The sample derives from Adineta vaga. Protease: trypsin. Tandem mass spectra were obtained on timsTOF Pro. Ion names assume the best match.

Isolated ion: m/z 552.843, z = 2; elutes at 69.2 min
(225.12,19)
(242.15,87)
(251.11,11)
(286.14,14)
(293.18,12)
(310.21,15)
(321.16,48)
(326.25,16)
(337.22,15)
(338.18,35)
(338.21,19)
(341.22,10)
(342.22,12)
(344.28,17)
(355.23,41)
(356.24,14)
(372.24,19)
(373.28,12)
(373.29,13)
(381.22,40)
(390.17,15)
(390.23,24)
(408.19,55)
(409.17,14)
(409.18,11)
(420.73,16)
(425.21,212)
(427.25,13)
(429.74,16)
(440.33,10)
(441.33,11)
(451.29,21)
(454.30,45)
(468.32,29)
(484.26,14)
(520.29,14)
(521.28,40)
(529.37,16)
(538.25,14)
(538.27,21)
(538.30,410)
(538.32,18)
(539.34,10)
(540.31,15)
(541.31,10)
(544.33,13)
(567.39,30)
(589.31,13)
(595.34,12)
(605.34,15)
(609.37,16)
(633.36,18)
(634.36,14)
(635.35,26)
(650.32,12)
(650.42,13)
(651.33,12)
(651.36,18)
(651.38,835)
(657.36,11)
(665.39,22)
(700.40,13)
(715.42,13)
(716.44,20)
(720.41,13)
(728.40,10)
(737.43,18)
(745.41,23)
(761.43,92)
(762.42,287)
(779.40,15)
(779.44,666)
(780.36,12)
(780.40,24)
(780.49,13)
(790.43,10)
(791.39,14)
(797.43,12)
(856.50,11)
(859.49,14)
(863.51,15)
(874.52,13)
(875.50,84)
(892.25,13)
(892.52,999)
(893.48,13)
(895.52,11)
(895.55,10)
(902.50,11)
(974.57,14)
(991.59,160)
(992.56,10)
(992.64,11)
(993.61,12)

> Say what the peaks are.
242.15: int. LQ | 321.16: y2-NH3 | 326.25: b3 | 338.18: y2 | 355.23: int. LQL | 381.22: y6-H2O++ | 390.23: y6++ | 408.19: y3-NH3 | 425.21: y3 | 454.30: b4 | 468.32: int. LQLL | 520.29: y4-H2O | 521.28: y4-NH3 | 538.30: y4 | 544.33: p-NH3++ | 567.39: b5 | 633.36: y5-H2O | 634.36: y5-NH3 | 651.38: y5 | 761.43: y6-H2O | 762.42: y6-NH3 | 779.44: y6 | 874.52: y7-H2O | 875.50: y7-NH3 | 892.52: y7 | 974.57: y8-NH3 | 991.59: y8

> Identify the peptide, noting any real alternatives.
LVLQLLSYR (99%)